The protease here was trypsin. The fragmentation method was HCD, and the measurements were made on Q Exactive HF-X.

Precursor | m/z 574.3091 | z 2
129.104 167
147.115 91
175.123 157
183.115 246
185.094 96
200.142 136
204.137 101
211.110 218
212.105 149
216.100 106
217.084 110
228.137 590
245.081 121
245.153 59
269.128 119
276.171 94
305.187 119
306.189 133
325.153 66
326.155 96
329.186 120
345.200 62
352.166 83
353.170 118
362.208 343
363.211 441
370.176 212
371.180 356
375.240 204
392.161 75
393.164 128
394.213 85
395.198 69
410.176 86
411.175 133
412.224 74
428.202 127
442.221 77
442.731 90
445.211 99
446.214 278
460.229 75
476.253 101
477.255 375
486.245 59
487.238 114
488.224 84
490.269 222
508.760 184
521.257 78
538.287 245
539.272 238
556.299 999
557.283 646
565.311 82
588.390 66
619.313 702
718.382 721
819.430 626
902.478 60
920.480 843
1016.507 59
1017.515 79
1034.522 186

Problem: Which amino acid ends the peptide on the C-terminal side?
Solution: The residue is arginine (R).

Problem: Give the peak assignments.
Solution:
175.123 → y1 +R
276.171 → y2 +T
375.240 → y3 +V
490.269 → y4 +D
619.313 → y5 +E
718.382 → y6 +V
819.430 → y7 +T
920.480 → y8 +T
1034.522 → y9 +N
228.137 → b2 +LN
329.186 → b3 +T
902.478 → y8-18
1016.507 → y9-18
508.760 → y9-18^2+
211.110 → b2-17
412.224 → b4-18
200.142 → a2

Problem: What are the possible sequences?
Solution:
1. LNTTVEDVTR	secure

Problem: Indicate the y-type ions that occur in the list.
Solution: y1, y2, y3, y4, y5, y6, y7, y8 and y9.

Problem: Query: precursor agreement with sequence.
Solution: +13.6 ppm, based on a calculated m/z of 574.3013.

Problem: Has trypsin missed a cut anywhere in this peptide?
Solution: Zero.